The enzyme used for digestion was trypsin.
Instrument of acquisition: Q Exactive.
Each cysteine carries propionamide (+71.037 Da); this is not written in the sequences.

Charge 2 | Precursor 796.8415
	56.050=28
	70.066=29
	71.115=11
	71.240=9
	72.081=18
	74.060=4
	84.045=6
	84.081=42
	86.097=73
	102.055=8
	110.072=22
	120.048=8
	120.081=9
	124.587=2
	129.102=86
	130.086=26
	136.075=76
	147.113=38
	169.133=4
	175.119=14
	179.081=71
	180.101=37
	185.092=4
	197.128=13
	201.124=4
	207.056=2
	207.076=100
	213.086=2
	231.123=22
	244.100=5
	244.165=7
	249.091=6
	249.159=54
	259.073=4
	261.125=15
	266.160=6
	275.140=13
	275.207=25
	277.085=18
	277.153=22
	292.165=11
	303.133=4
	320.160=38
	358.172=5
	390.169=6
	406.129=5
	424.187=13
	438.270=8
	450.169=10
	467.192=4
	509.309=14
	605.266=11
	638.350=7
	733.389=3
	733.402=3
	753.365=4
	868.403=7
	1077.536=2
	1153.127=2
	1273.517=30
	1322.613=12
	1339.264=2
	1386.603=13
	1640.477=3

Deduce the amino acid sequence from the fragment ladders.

Neutral mass 1591.668 Da (precursor m/z 796.8415, 2+).

y fragments, read from the C-terminus, starting with one water and one proton (19.018):
y1 147.113: +128.095 = K
y2 275.207: +128.094 = K
y3 438.270: +163.063 = Y
y4 509.309: +71.039 = A
y? 868.403: +359.094 = a gap (residues unknown)
y? 1273.517: +405.114 = a gap (residues unknown)
y? 1386.603: +113.086 = L/I
From the end of the y ladder to the whole peptide (MH+): 206.07 = Y with the terminal +43.01

Beginning at a proton (1.007), read the b ions from the N-terminus:
b1 207.076: +206.069 = Y with the terminal +43.01
b2 320.160: +113.084 = L/I
b3 467.192: +147.032 = M(+15.99)

b 467.192 plus y 868.403 differs from the neutral mass plus two protons by 258.09 = a gap consistent with E + E

So far the sequence reads [+43.0058]-YLM[+15.9949]<258.09><359.094>AYKK, with masses in place of the unread parts. I and L are not distinguished.

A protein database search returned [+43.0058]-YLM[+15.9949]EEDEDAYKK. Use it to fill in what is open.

258.09: EE, 258.085 by calculation
359.094: DED, 359.096 by calculation
Calculated mass 1591.671 Da; observed 1591.668 Da.

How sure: 85%
Peak labels: 207.076 b1; 129.102 y1-H2O; 136.075 immonium Y; 86.097 immonium L/I; 179.081 a1; 84.081 immonium K-NH3; 320.160 b2; 147.113 y1; 1273.517 y10; 130.086 y1-NH3; 275.207 y2; 277.085 M[+15.9949]E internal; 261.125 LM[+15.9949] internal; 509.309 y4; 1386.603 y11; 1322.613 y11-CH4SO; 292.165 a2; 438.270 y3; 102.055 immonium E; 868.403 y7; 84.045 immonium E-H2O; 390.169 LM[+15.9949]E internal; 249.091 M[+15.9949]E-CO internal; 406.129 M[+15.9949]EE internal; 259.073 M[+15.9949]E-H2O internal; 467.192 b3